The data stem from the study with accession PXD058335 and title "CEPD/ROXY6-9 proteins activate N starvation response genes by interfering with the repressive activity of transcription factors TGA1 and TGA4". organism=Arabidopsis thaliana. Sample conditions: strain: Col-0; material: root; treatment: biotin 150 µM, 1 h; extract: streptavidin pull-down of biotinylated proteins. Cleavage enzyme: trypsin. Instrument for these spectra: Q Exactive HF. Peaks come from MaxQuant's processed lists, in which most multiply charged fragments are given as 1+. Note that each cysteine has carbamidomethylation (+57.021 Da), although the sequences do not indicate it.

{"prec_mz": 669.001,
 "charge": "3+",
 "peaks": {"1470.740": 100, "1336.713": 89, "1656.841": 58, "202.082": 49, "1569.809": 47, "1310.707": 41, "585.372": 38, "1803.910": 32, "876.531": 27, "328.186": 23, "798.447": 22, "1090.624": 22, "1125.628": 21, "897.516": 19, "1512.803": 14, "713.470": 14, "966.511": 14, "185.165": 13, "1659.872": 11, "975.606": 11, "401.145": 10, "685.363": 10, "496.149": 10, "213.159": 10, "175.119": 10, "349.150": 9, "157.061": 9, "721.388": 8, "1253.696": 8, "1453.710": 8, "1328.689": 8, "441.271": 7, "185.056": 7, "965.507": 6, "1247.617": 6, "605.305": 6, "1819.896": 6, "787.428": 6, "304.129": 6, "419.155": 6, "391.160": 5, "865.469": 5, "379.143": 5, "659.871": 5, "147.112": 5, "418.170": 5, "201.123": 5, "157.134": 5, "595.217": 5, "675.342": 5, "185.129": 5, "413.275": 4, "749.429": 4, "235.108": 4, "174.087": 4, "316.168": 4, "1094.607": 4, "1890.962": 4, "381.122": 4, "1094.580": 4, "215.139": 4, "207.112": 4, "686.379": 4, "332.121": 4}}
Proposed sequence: SNFSVCGYDVYKPTLVR
Confidence: confident
Not ruled out: none close
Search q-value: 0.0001 | Precursor neutral mass: 2003.981 Da | Residues whose order the peaks leave open: S1-N2, P13-V16
Labelled peaks:
y1	175.119
y5	585.372
y6	713.470
y7	876.531
y8	975.606
y9	1090.624
y10	1253.696
y11	1310.707
y12	1470.740
y13	1569.809
y14	1656.841
y15	1803.910
b2	202.082
b3	349.150
y12-17	1453.710
b2-17	185.056
b3-17	332.121
b4-18	418.170
b4-17	419.155
a2	174.087
internal-LV-28	185.165
internal-FS-28	207.112
internal-LV	213.159
internal-TL	215.139
internal-FS	235.108
internal-CGY	381.122
internal-CGYD	496.149